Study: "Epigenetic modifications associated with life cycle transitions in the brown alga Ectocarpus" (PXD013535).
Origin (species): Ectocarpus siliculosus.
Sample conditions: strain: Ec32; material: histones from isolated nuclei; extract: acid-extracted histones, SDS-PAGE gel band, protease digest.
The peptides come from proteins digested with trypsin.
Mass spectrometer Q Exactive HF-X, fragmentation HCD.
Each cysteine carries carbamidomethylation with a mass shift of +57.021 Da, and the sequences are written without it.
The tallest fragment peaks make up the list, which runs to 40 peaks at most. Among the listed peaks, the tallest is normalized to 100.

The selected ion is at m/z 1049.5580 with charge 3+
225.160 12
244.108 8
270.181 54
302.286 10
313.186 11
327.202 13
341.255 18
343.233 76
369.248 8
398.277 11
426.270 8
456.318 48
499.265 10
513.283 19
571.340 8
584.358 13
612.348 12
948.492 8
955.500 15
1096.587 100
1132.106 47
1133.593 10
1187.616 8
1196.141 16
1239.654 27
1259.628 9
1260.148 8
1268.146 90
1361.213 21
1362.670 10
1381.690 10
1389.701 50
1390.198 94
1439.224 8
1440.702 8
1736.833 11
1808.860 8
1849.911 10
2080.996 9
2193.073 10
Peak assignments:
y21++ 1096.587
y27++ iso1 1390.198
y25++ 1268.146
y3+ 343.233
b3+ 270.181
y27++ 1389.701
y4+ 456.318
y22++ 1132.106
y24++ 1239.654
y26++ 1361.213
a4+ 341.255
y23++ 1196.141
b10+ 955.500
y6-NH3++ 327.202
a6+ 584.358
b6+ 612.348
a5+ 398.277
internal GVVG 313.186
y25-NH3++ 1259.628
b4+ 369.248
b5+ 426.270
y23-NH3++ 1187.616
y28++ 1439.224
internal GW 244.108
y5+ 571.340
Match: IGVVGWGSQAPAQAQNIRDSLEAAGVDIPVK, probability 90%
Mods: none
Explained intensity: 84%
Bonds covered: 11 of 30
Source protein: Acetohydroxy-acid reductoisomerase (Esi_0021_0135, D7FQZ4)
Species: Ectocarpus siliculosus
Observed mass: 3145.652 Da